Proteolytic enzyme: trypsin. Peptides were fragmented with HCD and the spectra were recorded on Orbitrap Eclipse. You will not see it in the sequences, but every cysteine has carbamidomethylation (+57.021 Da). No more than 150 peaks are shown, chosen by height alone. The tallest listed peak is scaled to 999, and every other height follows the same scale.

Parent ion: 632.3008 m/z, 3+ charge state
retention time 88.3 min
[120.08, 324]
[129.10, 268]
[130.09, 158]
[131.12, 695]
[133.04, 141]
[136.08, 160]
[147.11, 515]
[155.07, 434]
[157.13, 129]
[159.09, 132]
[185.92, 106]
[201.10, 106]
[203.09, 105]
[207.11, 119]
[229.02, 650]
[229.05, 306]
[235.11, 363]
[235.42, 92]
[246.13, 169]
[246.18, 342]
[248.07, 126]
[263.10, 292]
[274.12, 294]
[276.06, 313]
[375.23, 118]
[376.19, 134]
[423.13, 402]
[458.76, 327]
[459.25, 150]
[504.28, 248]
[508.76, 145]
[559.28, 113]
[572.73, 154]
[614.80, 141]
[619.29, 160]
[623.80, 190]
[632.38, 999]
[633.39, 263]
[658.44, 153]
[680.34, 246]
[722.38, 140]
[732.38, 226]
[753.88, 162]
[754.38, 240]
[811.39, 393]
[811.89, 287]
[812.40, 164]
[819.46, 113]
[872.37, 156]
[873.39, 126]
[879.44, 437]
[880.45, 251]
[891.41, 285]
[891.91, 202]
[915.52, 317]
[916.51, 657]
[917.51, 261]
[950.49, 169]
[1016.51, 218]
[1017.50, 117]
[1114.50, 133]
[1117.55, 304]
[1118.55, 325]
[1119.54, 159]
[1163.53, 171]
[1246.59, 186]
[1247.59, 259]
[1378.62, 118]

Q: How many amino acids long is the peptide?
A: Residue count: 15.

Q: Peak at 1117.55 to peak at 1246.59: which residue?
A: The gap comes to 129.04. The residue that fits is glutamate (E), residue mass 129.04.

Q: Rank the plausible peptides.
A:
* LCDFLETHFLDEEVK 0.99

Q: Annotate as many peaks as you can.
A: 147.11 is y1; 246.18 is y2; 375.23 is y3; 504.28 is y4; 619.29 is y5; 732.38 is y6; 879.44 is y7; 1016.51 is y8; 508.76 is y8(2+); 1117.55 is y9; 559.28 is y9(2+); 1246.59 is y10; 623.80 is y10(2+); 680.34 is y11(2+); 753.88 is y12(2+); 811.39 is y13(2+); 891.41 is y14(2+); 274.12 is b2; 1163.53 is b9; 129.10 is y1-H2O; 130.09 is y1-NH3; 614.80 is y10-H2O(2+); 246.13 is a2; 376.19 is internal DFL; 423.13 is internal CDF; 120.08 is immonium F; 133.04 is immonium C(cam); 754.38 is y12(2+)+i; 880.45 is y7+i; 891.91 is y14(2+)+i; 1118.55 is y9+i; 1119.54 is y9+2i; 1247.59 is y10+i

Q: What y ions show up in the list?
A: y1, y2, y3, y4, y5, y6, y7, y8, y9, y10, y11, y12, y13 and y14.

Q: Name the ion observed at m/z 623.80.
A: What appears at m/z 623.80 is y10(2+), namely the last 10 residues (ETHFLDEEVK), charge 2+.

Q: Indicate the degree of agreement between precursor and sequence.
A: That is an error of -0.7 ppm, since the calculated m/z is 632.3012.

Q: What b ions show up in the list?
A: b2 and b9.